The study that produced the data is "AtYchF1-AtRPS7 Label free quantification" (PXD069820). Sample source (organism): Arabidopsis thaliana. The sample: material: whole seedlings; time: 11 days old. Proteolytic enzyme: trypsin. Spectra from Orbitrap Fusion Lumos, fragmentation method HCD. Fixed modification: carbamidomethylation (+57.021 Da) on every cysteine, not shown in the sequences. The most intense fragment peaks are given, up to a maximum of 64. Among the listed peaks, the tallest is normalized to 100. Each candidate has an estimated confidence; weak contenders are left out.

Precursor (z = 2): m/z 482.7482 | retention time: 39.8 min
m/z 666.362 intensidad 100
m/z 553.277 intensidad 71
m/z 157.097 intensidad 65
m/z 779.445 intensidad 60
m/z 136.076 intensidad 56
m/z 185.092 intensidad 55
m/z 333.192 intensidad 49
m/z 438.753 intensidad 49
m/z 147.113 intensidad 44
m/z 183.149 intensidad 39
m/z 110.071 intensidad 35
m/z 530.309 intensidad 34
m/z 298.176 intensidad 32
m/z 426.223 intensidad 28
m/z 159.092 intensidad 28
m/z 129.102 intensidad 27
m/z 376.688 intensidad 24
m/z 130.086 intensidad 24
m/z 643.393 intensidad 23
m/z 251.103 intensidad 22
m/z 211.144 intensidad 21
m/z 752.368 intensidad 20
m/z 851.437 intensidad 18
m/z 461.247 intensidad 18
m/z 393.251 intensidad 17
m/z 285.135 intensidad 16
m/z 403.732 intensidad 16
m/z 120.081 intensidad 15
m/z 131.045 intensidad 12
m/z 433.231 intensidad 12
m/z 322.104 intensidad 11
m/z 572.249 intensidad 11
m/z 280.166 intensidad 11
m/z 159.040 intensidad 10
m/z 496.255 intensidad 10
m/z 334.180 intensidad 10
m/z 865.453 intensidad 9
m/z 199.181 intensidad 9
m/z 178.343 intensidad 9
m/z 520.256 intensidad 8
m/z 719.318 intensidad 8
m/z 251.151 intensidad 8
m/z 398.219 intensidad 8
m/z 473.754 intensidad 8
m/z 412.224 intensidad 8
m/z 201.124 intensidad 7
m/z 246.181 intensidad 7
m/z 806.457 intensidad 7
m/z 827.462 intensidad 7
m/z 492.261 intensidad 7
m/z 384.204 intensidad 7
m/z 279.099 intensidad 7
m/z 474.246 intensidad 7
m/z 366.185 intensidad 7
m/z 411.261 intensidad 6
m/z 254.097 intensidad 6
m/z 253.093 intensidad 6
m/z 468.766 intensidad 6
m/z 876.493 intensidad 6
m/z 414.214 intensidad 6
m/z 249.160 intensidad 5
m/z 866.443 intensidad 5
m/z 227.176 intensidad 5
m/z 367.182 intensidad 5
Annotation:
110.07: Imm-H
120.08: Imm-F
129.10: y1-H2O
130.09: y1-NH3
131.05: a1
136.08: Imm-Y
147.11: y1
159.04: b1
246.18: y2
322.10: b2
384.20: int HFV
393.25: y3
398.22: int LHF
403.73: y6++
414.21: int YLH
530.31: y4
572.25: b4
643.39: y5
719.32: b5
806.46: y6
Candidate: (+43.01)-DYLHFVK (confidence 80%)